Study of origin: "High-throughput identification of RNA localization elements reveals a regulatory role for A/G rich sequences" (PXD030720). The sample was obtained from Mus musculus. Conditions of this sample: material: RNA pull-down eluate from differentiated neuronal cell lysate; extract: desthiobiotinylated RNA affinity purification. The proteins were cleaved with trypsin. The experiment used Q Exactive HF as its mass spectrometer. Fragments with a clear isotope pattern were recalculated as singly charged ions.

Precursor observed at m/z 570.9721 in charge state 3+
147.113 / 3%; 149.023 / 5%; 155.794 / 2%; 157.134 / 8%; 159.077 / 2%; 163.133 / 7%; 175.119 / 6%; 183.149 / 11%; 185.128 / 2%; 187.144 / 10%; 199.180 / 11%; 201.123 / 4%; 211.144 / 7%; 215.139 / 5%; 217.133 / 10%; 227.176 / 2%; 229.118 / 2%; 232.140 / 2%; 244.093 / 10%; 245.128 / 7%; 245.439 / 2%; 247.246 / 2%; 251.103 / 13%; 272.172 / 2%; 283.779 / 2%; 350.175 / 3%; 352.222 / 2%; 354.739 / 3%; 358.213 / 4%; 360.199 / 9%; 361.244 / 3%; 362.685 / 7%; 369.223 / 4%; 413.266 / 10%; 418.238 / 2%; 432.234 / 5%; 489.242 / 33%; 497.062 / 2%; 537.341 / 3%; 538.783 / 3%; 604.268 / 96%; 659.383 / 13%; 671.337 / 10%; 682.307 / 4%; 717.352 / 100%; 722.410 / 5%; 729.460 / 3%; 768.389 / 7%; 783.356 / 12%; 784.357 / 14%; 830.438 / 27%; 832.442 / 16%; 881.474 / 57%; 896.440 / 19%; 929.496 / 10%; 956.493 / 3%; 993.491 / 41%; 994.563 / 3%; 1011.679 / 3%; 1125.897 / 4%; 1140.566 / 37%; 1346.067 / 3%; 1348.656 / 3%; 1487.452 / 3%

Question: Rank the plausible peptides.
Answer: DQTKPTPLILDEQGR [near certain, 99%]

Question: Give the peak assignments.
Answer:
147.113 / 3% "unknown"; 149.023 / 5% "unknown"; 155.794 / 2% "unknown"; 157.134 / 8% "unknown"; 159.077 / 2% "unknown"; 163.133 / 7% "unknown"; 175.119 / 6% "y1"; 183.149 / 11% "internal-PL-CO"; 185.128 / 2% "unknown"; 187.144 / 10% "unknown"; 199.180 / 11% "internal-LI-CO"; 201.123 / 4% "internal-LD-CO"; 211.144 / 7% "internal-PL"; 215.139 / 5% "unknown"; 217.133 / 10% "unknown"; 227.176 / 2% "internal-LI"; 229.118 / 2% "internal-LD"; 232.140 / 2% "y2"; 244.093 / 10% "b2"; 245.128 / 7% "y4++"; 245.439 / 2% "unknown"; 247.246 / 2% "unknown"; 251.103 / 13% "unknown"; 272.172 / 2% "unknown"; 283.779 / 2% "unknown"; 350.175 / 3% "y6-H2O++"; 352.222 / 2% "unknown"; 354.739 / 3% "unknown"; 358.213 / 4% "unknown"; 360.199 / 9% "y3"; 361.244 / 3% "unknown"; 362.685 / 7% "unknown"; 369.223 / 4% "unknown"; 413.266 / 10% "unknown"; 418.238 / 2% "unknown"; 432.234 / 5% "b8-H2O++"; 489.242 / 33% "y4"; 497.062 / 2% "unknown"; 537.341 / 3% "unknown"; 538.783 / 3% "unknown"; 604.268 / 96% "y5"; 659.383 / 13% "unknown"; 671.337 / 10% "b6"; 682.307 / 4% "unknown"; 717.352 / 100% "y6"; 722.410 / 5% "unknown"; 729.460 / 3% "unknown"; 768.389 / 7% "b7"; 783.356 / 12% "unknown"; 784.357 / 14% "unknown"; 830.438 / 27% "y7"; 832.442 / 16% "unknown"; 881.474 / 57% "b8"; 896.440 / 19% "unknown"; 929.496 / 10% "unknown"; 956.493 / 3% "unknown"; 993.491 / 41% "unknown"; 994.563 / 3% "b9"; 1011.679 / 3% "unknown"; 1125.897 / 4% "unknown"; 1140.566 / 37% "unknown"; 1346.067 / 3% "unknown"; 1348.656 / 3% "unknown"; 1487.452 / 3% "unknown"

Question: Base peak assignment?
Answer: The peak at m/z 717.352 is assigned to y6, which represents the last 6 residues (LDEQGR), charge 1+.